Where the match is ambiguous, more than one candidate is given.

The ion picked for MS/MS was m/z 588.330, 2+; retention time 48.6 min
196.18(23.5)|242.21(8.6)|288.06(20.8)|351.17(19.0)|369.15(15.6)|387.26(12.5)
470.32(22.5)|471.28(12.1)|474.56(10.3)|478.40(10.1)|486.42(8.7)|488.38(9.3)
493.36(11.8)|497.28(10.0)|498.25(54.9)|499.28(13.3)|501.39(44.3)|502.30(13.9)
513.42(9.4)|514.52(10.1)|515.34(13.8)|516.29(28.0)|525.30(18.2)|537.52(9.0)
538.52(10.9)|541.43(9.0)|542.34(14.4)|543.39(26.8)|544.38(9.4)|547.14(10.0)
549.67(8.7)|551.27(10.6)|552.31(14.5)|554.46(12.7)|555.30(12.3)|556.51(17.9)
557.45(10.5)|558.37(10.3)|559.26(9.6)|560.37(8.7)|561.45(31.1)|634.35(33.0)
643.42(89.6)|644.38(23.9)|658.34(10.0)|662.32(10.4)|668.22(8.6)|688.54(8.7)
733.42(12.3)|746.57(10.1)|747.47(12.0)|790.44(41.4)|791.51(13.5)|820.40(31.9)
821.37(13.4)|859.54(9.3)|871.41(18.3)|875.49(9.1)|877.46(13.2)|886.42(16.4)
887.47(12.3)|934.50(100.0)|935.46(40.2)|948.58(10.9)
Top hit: QIGSFAANVIR
Assignment confidence: almost certain, 99%
Modified residues: none
Molecular formula: C52H86N16O15
Theoretical neutral mass: 1174.6459 Da
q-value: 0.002
Protein's organism: Trypanosoma cruzi
Neutral mass: 1174.645 Da
Residues whose order the peaks leave open: Q1-I2, I10-R11
Peaks accounted for:
288.06: y2
387.26: y3
501.39: y4
643.42: y6
790.44: y7
877.46: y8
934.50: y9
242.21: b2
369.15: b4-NH3
658.34: b7-NH3
871.41: b9-NH3
515.34: b5-H2O or y10-H2O 2+
502.30: y4 M+1
644.38: y6 M+1
791.51: y7 M+1
935.46: y9 M+1

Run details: The sample originates from Trypanosoma cruzi Dm28c. The sample: strain: Dm28c; genotype: wild type. The peptides result from digestion with trypsin. MS/MS acquired on LTQ Orbitrap XL ETD. Expect fragment mass errors of up to 0.5 m/z.